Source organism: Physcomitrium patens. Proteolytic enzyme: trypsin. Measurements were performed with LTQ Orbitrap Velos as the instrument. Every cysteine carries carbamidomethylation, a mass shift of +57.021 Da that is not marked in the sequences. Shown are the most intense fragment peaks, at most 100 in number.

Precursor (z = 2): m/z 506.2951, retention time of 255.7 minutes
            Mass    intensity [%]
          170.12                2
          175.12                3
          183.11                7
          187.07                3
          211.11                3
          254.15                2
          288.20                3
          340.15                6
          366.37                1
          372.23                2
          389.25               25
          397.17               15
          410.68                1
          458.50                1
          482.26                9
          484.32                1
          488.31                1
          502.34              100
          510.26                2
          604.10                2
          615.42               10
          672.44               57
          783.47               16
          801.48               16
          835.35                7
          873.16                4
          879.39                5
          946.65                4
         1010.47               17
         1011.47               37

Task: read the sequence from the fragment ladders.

The precursor at m/z 506.2951 with charge 2+ has a neutral mass of 1010.576 Da.

y series, read from the C-terminus, beginning at water plus a proton (19.018):
y1 175.12: +156.10 = R
y2 288.20: +113.08 = L/I
y3 389.25: +101.05 = T
y4 502.34: +113.09 = L/I
y5 615.42: +113.08 = L/I
y6 672.44: +57.02 = G
y7 801.48: +129.04 = E
Delta (MH+ - last y): 210.10 = an open gap

b ladder from the N-terminus, baseline proton = 1.007:
b ion 211.11: +210.10 = an open gap
b ion 340.15: +129.04 = E
b ion 397.17: +57.02 = G
b ion 510.26: +113.09 = L/I

Result: [210.10]EGLLTLR, incomplete where a mass is shown. Mass does not tell L from I, so L stands for either.

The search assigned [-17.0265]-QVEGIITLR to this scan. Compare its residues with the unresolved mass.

210.10 Da is [-17.0265]-QV, whose residues add up to 210.100.
Peptide mass: 1010.576 Da (calculated).

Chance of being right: 0.99
Interpreted peaks:
175.12,y(1) +R
288.20,y(2) +L
389.25,y(3) +T
502.34,y(4) +I
615.42,y(5) +I
672.44,y(6) +G
801.48,y(7) +E
211.11,b(2) +[-17.0265]-QV
340.15,b(3) +E
397.17,b(4) +G
510.26,b(5) +I
484.32,y(4)-H2O
783.47,y(7)-H2O
183.11,a(2)
482.26,a(5)
187.07,internal EG